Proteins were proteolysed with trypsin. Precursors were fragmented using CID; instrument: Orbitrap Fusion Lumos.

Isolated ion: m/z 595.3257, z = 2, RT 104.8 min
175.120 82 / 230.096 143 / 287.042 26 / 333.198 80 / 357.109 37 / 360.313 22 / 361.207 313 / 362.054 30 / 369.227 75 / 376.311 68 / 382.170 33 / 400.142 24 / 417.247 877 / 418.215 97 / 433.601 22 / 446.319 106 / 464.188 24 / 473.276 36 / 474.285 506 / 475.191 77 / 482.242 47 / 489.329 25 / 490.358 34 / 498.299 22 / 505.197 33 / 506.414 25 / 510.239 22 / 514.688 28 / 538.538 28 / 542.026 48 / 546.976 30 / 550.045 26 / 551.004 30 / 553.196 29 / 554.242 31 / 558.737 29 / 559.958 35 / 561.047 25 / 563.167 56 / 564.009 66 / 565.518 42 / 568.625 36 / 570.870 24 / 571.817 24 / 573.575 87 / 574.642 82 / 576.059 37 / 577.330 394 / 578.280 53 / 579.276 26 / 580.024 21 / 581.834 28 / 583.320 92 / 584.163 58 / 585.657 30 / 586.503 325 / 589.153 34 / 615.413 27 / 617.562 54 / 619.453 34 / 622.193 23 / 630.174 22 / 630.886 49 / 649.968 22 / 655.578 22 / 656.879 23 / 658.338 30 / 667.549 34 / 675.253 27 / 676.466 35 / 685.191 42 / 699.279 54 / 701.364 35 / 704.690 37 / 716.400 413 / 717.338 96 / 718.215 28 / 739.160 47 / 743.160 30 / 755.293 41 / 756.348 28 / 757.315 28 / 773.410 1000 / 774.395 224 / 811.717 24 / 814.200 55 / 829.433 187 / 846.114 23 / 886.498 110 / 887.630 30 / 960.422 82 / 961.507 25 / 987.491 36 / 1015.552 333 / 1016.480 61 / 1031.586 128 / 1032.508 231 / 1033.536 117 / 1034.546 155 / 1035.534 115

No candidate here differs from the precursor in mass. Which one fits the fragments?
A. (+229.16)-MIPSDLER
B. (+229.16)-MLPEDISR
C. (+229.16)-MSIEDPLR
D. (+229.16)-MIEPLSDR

The answer is (+229.16)-MIPSDLER, option A. The matched b and y ions number 8 for A, 5 for B, 4 for C and 5 for D.

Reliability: 95%
Matched peaks: 175.120 y1+, 361.207 b1+, 417.247 y3+, 474.285 b2+, 773.410 b5+, 829.433 y7+, 886.498 b6+, 1015.552 b7+